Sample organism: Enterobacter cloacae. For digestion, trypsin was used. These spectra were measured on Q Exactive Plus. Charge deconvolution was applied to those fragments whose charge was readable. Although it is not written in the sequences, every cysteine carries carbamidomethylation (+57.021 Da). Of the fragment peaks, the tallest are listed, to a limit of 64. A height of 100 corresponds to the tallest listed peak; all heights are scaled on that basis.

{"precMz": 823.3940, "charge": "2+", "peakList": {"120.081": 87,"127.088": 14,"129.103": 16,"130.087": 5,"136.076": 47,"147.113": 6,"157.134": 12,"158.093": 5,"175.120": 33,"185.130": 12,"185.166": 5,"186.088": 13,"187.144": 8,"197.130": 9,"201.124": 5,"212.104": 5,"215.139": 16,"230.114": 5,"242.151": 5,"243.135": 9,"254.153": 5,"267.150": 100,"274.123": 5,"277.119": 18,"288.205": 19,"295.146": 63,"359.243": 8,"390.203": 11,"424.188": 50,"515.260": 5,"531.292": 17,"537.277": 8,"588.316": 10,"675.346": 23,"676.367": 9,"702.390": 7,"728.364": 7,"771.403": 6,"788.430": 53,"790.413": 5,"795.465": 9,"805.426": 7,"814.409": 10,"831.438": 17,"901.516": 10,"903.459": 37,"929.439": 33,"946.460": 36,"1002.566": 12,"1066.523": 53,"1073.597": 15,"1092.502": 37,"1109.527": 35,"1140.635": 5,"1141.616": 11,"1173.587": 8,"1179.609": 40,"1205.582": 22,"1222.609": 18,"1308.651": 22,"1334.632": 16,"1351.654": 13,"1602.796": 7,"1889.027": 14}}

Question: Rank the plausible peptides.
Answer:
  FFELYDEK(+43.01)NELR: fairly high, 90%

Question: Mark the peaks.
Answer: 120.081 [imm. F], 136.076 [imm. Y], 158.093 [y1-NH3], 175.120 [y1], 215.139 [int(EL-CO)], 243.135 [int(EL)], 267.150 [a2], 277.119 [int(FE)], 288.205 [y2], 295.146 [b2], 390.203 [int(FEL)], 424.188 [b3], 531.292 [y4], 537.277 [b4], 702.390 [y5], 814.409 [y6-NH3], 831.438 [y6], 929.439 [y7-NH3], 946.460 [y7], 1092.502 [y8-NH3], 1109.527 [y8], 1205.582 [y9-NH3], 1222.609 [y9], 1334.632 [y10-NH3], 1351.654 [y10]